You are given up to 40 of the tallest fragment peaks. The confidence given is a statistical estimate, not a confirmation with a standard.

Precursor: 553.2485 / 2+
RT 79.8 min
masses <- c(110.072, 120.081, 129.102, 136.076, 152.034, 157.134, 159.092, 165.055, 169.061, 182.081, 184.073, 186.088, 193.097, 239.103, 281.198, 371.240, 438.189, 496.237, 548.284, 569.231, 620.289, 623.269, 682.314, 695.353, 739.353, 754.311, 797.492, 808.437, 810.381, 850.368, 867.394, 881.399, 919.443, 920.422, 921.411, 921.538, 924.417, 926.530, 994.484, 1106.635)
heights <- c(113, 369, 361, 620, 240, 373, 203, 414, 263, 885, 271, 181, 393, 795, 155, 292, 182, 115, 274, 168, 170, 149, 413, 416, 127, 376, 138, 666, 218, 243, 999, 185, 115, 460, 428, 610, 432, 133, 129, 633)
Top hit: GQWNHMLGY, high
Mods: none
Formula: C50H68N14O13S
Error: +1.2 ppm
Bonds covered: 6 of 8
Protein match: Constitutive coactivator of PPAR-gamma-like protein 1 (FAM120A, Q9NZB2)
Species: Homo sapiens
Observed mass: 1104.482 Da
Marked peaks: imm. H 110.072 | imm. Y 136.076 | imm. W 159.092 | b_2-NH3 169.061 | y_1 182.081 | b_2 186.088 | y_2 239.103 | int(WNH) 438.189 | int(NHML) 496.237 | int(WNHM) 569.231 | y_5 620.289 | b_5 623.269 | b_6 754.311 | b_7-NH3 850.368 | b_7 867.394 | b_8 924.417

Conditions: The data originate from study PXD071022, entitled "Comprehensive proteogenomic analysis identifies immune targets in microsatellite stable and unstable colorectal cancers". Biological source: Homo sapiens. Conditions of this sample: material: primary tumor tissue (colon); clinical group: colorectal adenocarcinoma; extract: HLA class I peptides (W6/32 immunoprecipitation). Digestion: none; peptides measured without protease treatment. Instrument used: Orbitrap Ascend.